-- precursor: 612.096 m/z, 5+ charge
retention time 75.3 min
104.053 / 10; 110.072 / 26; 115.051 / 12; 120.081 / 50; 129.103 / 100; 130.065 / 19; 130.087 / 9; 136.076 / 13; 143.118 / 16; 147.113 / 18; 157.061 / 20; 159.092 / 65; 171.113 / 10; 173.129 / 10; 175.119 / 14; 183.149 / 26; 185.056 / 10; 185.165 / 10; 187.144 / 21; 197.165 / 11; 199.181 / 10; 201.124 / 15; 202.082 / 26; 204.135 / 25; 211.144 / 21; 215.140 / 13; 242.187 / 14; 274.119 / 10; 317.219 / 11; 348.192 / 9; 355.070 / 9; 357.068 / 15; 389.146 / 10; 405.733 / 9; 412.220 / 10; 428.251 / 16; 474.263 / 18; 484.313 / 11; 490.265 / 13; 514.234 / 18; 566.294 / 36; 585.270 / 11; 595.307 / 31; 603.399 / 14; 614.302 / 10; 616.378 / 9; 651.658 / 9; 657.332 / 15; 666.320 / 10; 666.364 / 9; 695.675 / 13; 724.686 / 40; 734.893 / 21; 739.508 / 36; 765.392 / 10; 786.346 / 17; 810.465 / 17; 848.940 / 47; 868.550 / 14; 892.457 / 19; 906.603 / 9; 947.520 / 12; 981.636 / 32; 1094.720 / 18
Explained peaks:
- 175.119: y1 +R
- 616.378: y5
- 810.465: y7 +GH
- 405.733: y7^2
- 947.520: y8 +H
- 474.263: y8^2
- 666.364: y12^2
- 734.893: y13^2 +H
- 490.265: y13^3
- 848.940: y15^2 +PM
- 566.294: y15^3
- 892.457: y16^2 +S
- 595.307: y16^3
- 657.332: y17^3 +W
- 695.675: y18^3 +D
- 724.686: y19^3 +S
- 202.082: b2 +SN
- 412.220: b4 +PL
- 786.346: b8
- 185.056: b2-NH3
- 143.118: int(AV-CO)
- 171.113: int(AV)
- 173.129: int(LS-CO)
- 183.149: int(PL-CO)
- 201.124: int(LS)
- 211.144: int(PL)
- 274.119: int(WS)
- 389.146: int(SDW)
- 514.234: int(PLMGD)
- 585.270: int(PLMGDA)
- 104.053: Imm-M
- 110.072: Imm-H
- 159.092: Imm-W
Peptide: SNPLMGDAVSDWSPMHEAAIHGHQLSLR
Estimated probability: 99%
Molecular formula: C131H202N40O41S2
Intensity explained: 52%
Bond coverage: 14 of 27
Protein's organism: Homo sapiens
Neutral mass: 3055.444 Da
Order taken from the database: S1-N2, P3-L4, M5-A8, P14-M15, E17-I20, G22-H23, Q24-L27

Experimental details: Organism of origin: Homo sapiens. Recorded for this sample: material: bladder tissue; method: LC-MS/MS, Q Exactive HF. How were the ions fragmented? By HCD.